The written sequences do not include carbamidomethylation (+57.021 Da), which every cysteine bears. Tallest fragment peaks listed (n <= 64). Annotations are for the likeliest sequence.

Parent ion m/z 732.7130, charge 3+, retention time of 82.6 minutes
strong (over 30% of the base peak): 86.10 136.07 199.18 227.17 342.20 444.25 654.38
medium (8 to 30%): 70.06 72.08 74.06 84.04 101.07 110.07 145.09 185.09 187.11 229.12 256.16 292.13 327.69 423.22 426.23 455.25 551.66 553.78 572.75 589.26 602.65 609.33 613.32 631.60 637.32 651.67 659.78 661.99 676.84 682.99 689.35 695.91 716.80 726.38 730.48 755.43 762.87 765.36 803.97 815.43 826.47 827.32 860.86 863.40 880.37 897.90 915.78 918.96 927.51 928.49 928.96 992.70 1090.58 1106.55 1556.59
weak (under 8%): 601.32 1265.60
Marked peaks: 444.25 y4, 654.38 y6, 327.69 y6²⁺, 755.43 y7, 826.47 y8, 927.51 y9, 1090.58 y10, 227.17 b2, 342.20 b3, 815.43 b8, 1106.55 b10, 426.23 y4-H2O, 455.25 y9-H2O²⁺, 918.96 y17-H2O²⁺, 199.18 a2, 229.12 internal LD, 292.13 internal YQ, 70.06 immonium P, 86.10 immonium L/I, 101.07 immonium Q, 136.07 immonium Y
Putative IDs:
1) LLDPGGYVYQYTATPLPEAK [probable, 90%]
Monoisotopic mass: 2195.1150 Da
Bonds covered: 9 of 19
Protein: MarR family transcriptional regulator (HFX_2962, I3R8R6)
Location: 80-99
Protein's organism: Haloferax mediterranei
Measured neutral mass: 2195.117 Da

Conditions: The sample is from Haloferax mediterranei ATCC 33500. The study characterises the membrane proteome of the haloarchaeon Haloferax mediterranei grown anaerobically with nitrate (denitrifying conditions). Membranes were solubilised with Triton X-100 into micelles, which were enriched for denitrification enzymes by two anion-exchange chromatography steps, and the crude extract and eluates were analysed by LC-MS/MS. Sample details: strain: R-4 (ATCC 33500); material: membrane fraction (detergent micelles); genotype: wild type; treatment: anaerobic with 50 mM nitrate (denitrifying); time: 6 days anaerobic incubation; medium: 20% salt water with 0.5% yeast extract; extract: Triton X-100 solubilised membrane proteins; method: reversed-phase peptide LC, positive ESI QTOF, Auto MS/MS. Cleaved with trypsin. Ion dissociation was performed by CID.